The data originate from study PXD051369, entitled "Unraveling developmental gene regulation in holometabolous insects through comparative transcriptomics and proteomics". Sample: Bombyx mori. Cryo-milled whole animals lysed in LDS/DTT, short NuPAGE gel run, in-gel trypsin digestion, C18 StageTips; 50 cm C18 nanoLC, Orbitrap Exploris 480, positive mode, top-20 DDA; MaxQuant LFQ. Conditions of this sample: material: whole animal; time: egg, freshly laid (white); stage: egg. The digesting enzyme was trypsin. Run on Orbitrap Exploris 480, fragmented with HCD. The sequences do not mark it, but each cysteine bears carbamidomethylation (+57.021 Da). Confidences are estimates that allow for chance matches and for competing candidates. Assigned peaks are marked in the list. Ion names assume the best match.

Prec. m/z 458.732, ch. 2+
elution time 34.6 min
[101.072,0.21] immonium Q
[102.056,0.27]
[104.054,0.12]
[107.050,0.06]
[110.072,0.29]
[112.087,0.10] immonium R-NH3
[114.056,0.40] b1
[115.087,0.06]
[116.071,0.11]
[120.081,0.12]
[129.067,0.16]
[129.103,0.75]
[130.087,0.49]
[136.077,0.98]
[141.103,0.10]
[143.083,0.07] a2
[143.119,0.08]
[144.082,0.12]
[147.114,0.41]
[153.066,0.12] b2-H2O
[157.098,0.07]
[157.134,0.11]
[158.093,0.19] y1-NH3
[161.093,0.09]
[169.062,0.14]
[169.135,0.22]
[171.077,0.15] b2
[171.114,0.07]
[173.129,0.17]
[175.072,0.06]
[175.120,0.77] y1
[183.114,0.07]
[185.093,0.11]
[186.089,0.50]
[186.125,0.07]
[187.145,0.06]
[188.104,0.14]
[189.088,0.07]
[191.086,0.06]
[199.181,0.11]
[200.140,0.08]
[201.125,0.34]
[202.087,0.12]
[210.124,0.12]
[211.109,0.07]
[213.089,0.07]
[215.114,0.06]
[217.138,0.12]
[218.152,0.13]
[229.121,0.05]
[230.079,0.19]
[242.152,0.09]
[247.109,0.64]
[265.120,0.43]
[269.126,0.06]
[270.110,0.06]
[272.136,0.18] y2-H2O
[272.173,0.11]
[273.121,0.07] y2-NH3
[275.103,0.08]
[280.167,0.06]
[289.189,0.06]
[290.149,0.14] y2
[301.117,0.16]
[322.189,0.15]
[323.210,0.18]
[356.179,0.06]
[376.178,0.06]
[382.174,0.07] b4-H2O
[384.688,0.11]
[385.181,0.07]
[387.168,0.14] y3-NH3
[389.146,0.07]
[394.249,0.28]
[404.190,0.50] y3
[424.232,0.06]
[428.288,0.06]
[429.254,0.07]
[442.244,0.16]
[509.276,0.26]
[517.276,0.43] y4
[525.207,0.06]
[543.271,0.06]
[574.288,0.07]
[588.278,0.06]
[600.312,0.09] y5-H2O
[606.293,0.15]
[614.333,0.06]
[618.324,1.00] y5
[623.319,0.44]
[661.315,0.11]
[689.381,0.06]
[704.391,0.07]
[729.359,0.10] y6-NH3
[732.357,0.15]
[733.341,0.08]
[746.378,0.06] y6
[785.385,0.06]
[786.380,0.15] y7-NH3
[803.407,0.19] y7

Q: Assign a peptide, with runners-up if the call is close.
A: (ac)-AGQTINDR - 99%

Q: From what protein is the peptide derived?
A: ENTH domain-containing protein (A0A8R2DQD0), residues 2 to 9 (shared; other genes: 7).

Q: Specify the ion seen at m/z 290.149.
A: For m/z 290.149, the assignment is y2: the last 2 residues (DR), charge 1+.